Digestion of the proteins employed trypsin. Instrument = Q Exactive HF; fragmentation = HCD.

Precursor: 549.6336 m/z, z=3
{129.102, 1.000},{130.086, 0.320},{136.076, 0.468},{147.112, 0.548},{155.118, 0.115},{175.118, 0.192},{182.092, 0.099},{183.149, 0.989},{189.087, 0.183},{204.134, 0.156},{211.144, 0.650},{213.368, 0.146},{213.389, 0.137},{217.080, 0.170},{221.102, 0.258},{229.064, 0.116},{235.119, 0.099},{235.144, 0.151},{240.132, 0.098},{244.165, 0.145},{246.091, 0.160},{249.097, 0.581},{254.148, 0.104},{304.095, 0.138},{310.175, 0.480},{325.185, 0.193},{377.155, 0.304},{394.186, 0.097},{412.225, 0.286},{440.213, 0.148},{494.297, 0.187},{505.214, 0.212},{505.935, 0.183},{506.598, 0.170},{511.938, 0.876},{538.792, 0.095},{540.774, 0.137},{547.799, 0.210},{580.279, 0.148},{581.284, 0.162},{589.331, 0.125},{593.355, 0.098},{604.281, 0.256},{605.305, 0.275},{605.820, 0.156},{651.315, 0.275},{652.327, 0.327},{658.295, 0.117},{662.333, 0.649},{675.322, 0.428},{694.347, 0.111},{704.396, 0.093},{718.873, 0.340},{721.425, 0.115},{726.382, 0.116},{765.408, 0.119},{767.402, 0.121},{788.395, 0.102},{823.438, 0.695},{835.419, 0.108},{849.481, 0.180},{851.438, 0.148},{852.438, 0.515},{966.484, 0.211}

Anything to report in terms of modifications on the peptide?
Affirmative: deamidation on N5.

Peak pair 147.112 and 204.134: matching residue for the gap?
The two peaks differ by 57.022; this matches glycine (G), residue mass 57.021.

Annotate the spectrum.
129.102 y1-H2O; 183.149 a2; 511.938 y14^3; 823.438 y7; 211.144 b2; 662.333 y12^2; 147.112 y1; 718.873 y13^2; 130.086 y1-NH3; 412.225 y7^2; 605.305 y11^2; 547.799 y10^2; 325.185 int PLN; 204.134 y2; 440.213 int PLNN[+0.9840]; 589.331 y5; 767.402 y14^2; 726.382 y6; 694.347 b7-NH3; 538.792 y10-H2O^2

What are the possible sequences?
IPLNN[+0.9840]GTLPHEQKGK
How sure: fairly confident, 95%